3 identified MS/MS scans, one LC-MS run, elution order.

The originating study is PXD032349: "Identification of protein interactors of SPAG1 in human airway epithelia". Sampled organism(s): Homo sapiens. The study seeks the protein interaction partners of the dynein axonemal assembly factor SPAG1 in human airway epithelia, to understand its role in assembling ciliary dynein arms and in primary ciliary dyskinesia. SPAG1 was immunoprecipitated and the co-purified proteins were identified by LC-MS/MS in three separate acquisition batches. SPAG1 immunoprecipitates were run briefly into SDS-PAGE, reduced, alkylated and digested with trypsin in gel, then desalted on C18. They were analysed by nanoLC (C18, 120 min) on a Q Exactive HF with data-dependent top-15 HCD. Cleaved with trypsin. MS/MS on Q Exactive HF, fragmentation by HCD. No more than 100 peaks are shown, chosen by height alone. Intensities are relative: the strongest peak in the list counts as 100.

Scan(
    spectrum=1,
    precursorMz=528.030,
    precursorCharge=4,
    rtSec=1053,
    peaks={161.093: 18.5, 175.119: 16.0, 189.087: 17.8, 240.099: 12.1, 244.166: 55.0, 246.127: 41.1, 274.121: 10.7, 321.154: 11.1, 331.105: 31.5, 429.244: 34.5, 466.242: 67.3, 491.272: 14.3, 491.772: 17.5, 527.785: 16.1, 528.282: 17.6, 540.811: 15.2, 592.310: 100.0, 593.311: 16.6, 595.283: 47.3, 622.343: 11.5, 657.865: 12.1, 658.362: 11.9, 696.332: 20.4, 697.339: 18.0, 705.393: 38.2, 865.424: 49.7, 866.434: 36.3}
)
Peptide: KRHEVPPHVYAVTEGAYR - 0.90
Backbone bonds with an ion: 8 of 17
Species: Homo sapiens
Order taken from the database: K1-H8, G15-Y17
Fragment ions: 175.119 y1, 321.154 y2-NH3, 466.242 y4, 491.272 b8++, 491.772 b8++ isotope, 540.811 b9++, 595.283 y5, 622.343 b10++, 657.865 b11++, 658.362 b11++ isotope, 696.332 y6, 697.339 y6 isotope

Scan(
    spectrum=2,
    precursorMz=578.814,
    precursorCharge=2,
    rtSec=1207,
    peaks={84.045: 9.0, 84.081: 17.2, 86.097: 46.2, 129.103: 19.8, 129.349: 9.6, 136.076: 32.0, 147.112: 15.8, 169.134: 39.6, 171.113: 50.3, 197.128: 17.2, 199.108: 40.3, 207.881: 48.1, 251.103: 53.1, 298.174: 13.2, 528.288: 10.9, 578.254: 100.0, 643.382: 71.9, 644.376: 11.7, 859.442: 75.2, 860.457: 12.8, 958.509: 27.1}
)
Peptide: TPVTDPATGAVK - 0.90
Backbone bonds with an ion: 5 of 11
Species: Homo sapiens
Order taken from the database: T4-D5, P6-V11
Fragment ions: 84.081 imm(K-NH3), 129.103 y1-H2O, 147.112 y1, 169.134 PV-CO internal, 171.113 a2, 197.128 PV internal, 199.108 b2, 298.174 b3, 528.288 y11++, 643.382 y7, 859.442 y9, 958.509 y10

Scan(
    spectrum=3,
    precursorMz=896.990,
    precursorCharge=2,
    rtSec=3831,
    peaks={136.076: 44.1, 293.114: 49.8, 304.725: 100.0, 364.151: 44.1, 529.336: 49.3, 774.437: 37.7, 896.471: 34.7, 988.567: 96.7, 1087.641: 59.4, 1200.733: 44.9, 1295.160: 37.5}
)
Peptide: YEAAGTLVTLSSAPTAIK - 0.90
Backbone bonds with an ion: 7 of 17
Species: Homo sapiens
Order taken from the database: Y1-E2, A4-T6, T9-L10, S11-A13, P14-K18
Fragment ions: 136.076 imm(Y), 293.114 b2, 364.151 b3, 529.336 y5, 774.437 y8, 988.567 y10, 1087.641 y11, 1200.733 y12